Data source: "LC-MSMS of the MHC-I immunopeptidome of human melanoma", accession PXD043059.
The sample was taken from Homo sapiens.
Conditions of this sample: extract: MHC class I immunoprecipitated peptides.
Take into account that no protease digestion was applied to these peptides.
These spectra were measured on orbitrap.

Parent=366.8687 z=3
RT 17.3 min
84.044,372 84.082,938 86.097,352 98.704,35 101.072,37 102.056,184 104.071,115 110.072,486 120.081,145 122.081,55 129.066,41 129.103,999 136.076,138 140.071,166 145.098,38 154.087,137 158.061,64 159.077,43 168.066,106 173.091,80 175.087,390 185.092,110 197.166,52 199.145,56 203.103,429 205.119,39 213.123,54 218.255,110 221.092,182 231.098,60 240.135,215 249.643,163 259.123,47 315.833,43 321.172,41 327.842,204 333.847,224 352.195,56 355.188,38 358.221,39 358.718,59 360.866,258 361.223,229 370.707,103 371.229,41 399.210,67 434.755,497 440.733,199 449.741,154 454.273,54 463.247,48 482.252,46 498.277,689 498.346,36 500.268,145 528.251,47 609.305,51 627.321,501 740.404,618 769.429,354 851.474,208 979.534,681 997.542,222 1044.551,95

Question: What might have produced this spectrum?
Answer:
- TEKLEHRSV, probability 99%

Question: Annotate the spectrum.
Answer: imm(E-H2O) at 84.04 | imm(K-NH3) at 84.08 | imm(L/I) at 86.10 | imm(E) at 102.06 | imm(H) at 110.07 | a2 at 203.10 | y2 at 205.12 | b2 at 231.10 | y4++ at 249.64 | parent-H2O+++ at 360.87 | y3 at 361.22 | y6++ at 370.71 | int EKL at 371.23 | y7++ at 434.76 | b8-H2O++ at 482.25 | y4 at 498.28 | y5-H2O at 609.31 | y5 at 627.32 | y6 at 740.40 | y7-NH3 at 851.47 | y8-H2O at 979.53 | y8 at 997.54